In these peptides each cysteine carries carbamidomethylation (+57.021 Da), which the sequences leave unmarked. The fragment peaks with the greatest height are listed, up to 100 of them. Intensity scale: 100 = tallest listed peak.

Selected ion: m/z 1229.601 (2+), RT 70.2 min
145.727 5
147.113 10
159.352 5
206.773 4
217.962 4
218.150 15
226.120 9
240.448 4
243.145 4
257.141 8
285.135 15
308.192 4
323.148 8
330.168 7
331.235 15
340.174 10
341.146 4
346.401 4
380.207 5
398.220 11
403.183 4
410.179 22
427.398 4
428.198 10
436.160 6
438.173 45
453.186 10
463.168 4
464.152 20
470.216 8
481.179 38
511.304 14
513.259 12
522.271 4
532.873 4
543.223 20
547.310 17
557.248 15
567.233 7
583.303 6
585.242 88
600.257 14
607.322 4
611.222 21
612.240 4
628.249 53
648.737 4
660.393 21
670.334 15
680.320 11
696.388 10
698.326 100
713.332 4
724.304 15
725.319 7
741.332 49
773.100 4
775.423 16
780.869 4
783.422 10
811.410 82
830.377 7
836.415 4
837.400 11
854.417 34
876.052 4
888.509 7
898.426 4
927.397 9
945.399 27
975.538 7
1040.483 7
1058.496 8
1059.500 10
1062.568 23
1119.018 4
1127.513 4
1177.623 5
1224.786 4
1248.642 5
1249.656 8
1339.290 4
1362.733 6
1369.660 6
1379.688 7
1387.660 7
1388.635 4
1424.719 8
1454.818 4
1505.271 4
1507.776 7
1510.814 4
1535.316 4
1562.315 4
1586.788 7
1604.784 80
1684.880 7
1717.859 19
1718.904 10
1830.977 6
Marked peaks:
- y1, 147.11
- y2, 218.15
- internal LSE, 330.17
- y3, 331.24
- internal HFI, 398.22
- internal DSSL, 403.18
- internal PQMA, 428.20
- a4, 453.19
- b4-18, 463.17
- b4-17, 464.15
- b4, 481.18
- internal HFII, 511.30
- internal PQMAD, 543.22
- y5, 547.31
- a5, 600.26
- b5-17, 611.22
- b5, 628.25
- y6, 660.39
- b6-17, 724.30
- b6, 741.33
- y7, 775.42
- b7-18, 836.42
- b7, 854.42
- y8, 888.51
- y9, 975.54
- y10, 1062.57
- y12, 1248.64
- y15-18, 1586.79
- y15, 1604.78
- y16, 1717.86
Likeliest peptide: [Carbamyl]-NGQ[Deamidated]HFIIPQMADSSLDLSELAK
Probability: 55%
Other candidates: [Carbamyl]-N[Deamidated]GQHFIIPQMADSSLDLSELAK, probability 45%
Source protein: ARF GTPase-activating protein GIT2 (GIT2, Q14161) | Residues: 243-264 | Organism: Homo sapiens | Observed mass: 2457.187 Da

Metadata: Biological source: Homo sapiens. The sample: clinical group: histologically normal; time: adult; material: monocytes; extract: basic reversed-phase peptide fractionation; method: basic reversed-phase fractionation, LTQ Orbitrap Elite; fraction: 23. Enzymatic digestion was performed using trypsin. Note that fragmentation was by HCD.